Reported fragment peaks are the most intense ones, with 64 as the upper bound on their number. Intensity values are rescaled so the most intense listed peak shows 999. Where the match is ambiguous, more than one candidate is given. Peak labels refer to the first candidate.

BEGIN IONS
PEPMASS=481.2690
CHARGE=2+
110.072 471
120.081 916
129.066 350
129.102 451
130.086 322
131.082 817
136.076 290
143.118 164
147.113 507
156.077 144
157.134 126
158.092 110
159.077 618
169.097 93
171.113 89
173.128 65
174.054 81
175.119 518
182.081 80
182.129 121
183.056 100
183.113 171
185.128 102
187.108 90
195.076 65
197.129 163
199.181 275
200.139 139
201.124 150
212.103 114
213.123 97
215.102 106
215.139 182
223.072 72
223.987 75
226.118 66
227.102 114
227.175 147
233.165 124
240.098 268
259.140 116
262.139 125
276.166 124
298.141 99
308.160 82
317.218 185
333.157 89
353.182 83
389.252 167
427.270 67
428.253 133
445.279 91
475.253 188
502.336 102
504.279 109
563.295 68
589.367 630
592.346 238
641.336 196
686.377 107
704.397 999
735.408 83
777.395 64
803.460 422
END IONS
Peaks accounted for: 704.397 = y6 | 131.082 = a2 | 589.367 = y5 | 159.077 = b2 | 175.119 = y1 | 803.460 = y7 | 389.252 = y3 | 276.166 = y2 | 259.140 = y2-NH3 | 158.092 = y1-NH3 | 686.377 = b7 | 502.336 = y4
Candidate sequences:
- SAVDSLLTR, almost certain
Elemental formula: C40H72N12O15
Error: -0.6 ppm
Matched intensity: 35%
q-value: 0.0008
Precursor neutral mass: 960.523 Da
Order not shown by the fragments: S1-A2

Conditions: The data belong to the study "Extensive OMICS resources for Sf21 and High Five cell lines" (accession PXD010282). Species in the dataset: Spodoptera frugiperda and Trichoplusia ni. Recorded for this sample: strain: Sf21; material: cells; extract: tryptic peptides, high pH reversed-phase prefractionated; method: MaxQuant Andromeda peak list, HCD FTMS. The digesting enzyme was trypsin. Processing: isotope clusters collapsed and converted to charge 1; other peaks left as measured.